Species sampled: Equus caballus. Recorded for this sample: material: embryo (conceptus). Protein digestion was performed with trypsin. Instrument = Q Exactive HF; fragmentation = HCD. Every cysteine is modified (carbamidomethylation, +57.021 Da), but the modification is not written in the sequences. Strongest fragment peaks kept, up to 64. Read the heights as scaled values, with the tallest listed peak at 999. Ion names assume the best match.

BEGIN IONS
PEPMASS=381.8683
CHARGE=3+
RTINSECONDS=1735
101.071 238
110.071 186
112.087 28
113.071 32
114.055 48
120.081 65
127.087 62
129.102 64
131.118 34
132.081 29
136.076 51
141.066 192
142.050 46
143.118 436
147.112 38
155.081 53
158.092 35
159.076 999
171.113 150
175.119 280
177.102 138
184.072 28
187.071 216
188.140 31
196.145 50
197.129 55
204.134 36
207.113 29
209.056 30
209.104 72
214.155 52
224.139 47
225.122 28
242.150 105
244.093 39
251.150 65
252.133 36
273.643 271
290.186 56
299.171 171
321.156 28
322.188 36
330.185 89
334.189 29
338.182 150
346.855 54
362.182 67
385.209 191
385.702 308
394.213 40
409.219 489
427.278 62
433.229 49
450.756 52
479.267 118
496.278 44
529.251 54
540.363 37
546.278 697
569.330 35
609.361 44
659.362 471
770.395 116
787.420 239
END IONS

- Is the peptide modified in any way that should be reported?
  No modification to report.

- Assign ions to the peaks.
  175.119 -> y1 +R, 338.182 -> y2 +Y, 409.219 -> y3 +A, 546.278 -> y4 +H, 273.643 -> y4 2+, 659.362 -> y5 +L, 330.185 -> y5 2+, 787.420 -> y6 +Q, 394.213 -> y6 2+, 450.756 -> y7 2+ +L, 479.267 -> y8 2+ +G, 187.071 -> b2 +DA, 244.093 -> b3 +G, 158.092 -> y1-NH3, 321.156 -> y2-NH3, 529.251 -> y4-NH3, 770.395 -> y6-NH3, 385.702 -> y6-NH3 2+, 159.076 -> a2, 143.118 -> internal GL-CO, 171.113 -> internal GL, 209.104 -> internal HA, 214.155 -> internal LQ-CO, 242.150 -> internal LQ, 251.150 -> internal LH, 299.171 -> internal GLQ, 322.188 -> internal LHA, 101.071 -> imm(Q), 110.071 -> imm(H), 112.087 -> imm(R-NH3), 136.076 -> imm(Y)

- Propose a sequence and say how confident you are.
  DAGLQLHAYR, 99%